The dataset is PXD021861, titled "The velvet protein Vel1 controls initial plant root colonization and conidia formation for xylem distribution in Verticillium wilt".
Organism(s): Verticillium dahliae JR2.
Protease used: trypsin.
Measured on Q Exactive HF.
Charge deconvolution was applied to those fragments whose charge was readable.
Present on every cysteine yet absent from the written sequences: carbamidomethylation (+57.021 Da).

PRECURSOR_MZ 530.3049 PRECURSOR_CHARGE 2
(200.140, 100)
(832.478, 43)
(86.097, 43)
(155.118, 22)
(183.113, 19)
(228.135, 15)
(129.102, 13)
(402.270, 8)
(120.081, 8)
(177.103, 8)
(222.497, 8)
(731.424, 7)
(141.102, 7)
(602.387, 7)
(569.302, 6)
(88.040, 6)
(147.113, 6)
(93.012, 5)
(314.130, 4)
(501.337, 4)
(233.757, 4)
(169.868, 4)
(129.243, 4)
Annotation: 86.097 is Imm-L/I; 129.102 is y1-18; 147.113 is y1; 200.140 is a2; 228.135 is b2; 402.270 is y4; 501.337 is y5; 602.387 is y6; 731.424 is y7; 832.478 is y8
Matches:
1. NITETVGVVK - very strong
PTMs: none; Molecular formula: C46H82N12O16; Calculated mass: 1058.5972 Da; Share of listed intensity explained: 70%; Bonds covered: 6 of 9